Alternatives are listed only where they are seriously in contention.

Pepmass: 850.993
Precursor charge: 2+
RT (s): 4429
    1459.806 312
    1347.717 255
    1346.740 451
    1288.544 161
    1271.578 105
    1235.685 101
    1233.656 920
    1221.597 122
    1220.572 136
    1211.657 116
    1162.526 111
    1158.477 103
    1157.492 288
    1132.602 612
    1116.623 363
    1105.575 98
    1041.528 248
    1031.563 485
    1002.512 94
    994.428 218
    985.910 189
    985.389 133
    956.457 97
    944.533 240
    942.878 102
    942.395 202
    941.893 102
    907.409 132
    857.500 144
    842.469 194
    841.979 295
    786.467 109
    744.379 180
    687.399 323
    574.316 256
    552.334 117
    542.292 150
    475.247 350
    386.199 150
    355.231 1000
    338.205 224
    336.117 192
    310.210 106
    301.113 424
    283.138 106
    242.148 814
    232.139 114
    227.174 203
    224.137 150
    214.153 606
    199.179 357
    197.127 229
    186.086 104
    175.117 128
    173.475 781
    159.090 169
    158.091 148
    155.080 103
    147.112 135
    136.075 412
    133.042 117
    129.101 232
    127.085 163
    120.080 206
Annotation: y1 +K at 147.112; y4 +QEA at 475.247; y5 +V at 574.316; y6 +L at 687.399; y7 +V at 786.467; y8 +A at 857.500; y9 +S at 944.533; y10 +S at 1031.563; y11 +T at 1132.602; y12 +T at 1233.656; y13 +L at 1346.740; b2 +QL at 242.148; b3 +L at 355.231; y1-H2O at 129.101; b2-H2O at 224.137; b3-NH3 at 338.205; b5-NH3 at 552.334; a2 at 214.153; parent-H2O^2+ at 841.979; parent-NH3^2+ at 842.469; int. LL-CO at 199.179; int. LL at 227.174
Candidate: QLLLTTSSAVLVQEAK (0.99)
Elemental formula: C75H133N19O25
Calculated mass: 1699.9720 Da
Share of listed intensity explained: 51%
Bond coverage: 12 of 15
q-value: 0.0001
Precursor neutral mass: 1699.971 Da

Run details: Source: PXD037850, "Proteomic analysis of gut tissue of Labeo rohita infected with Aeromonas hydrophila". The sample under study is from Labeo rohita. Experimental condition: material: intestine tissue; treatment: vehicle (PBS injection); time: 48 hours post infection. Digestion was done with trypsin. The instrument in this experiment was Orbitrap Fusion; ions were fragmented by HCD.